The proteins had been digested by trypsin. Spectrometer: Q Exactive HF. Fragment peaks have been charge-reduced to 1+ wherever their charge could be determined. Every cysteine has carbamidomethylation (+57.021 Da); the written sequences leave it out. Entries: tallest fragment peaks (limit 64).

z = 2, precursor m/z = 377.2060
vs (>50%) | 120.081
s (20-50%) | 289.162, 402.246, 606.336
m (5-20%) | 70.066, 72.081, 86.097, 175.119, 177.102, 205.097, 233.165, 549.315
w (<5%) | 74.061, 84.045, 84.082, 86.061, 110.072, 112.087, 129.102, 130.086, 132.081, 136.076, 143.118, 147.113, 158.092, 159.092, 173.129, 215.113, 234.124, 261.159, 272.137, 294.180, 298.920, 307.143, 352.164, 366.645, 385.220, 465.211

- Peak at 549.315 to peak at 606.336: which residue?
  Between the peaks lies a gap of 57.021, matching glycine (G), for which the residue mass is 57.021.

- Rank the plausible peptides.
  FGFLGGR [0.99]

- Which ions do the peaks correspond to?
  Imm-F 120.081 | y3 289.162 | y6 606.336 | y4 402.246 | Imm-L/I 86.097 | b2 205.097 | y5 549.315 | y1 175.119 | a2 177.102 | int(FL-CO) 233.165 | y3-NH3 272.137 | y1-NH3 158.092 | b3 352.164 | y4-NH3 385.220 | y2-NH3 215.113 | int(FL) 261.159 | Imm-R-NH3 112.087

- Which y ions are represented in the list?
  y1, y3, y4, y5 and y6.

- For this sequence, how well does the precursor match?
  The mass error is +0.6 ppm, as the calculated m/z is 377.2058.

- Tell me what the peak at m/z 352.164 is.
  The peak at m/z 352.164 belongs to b3, i.e. the first 3 residues (FGF), charge 1+.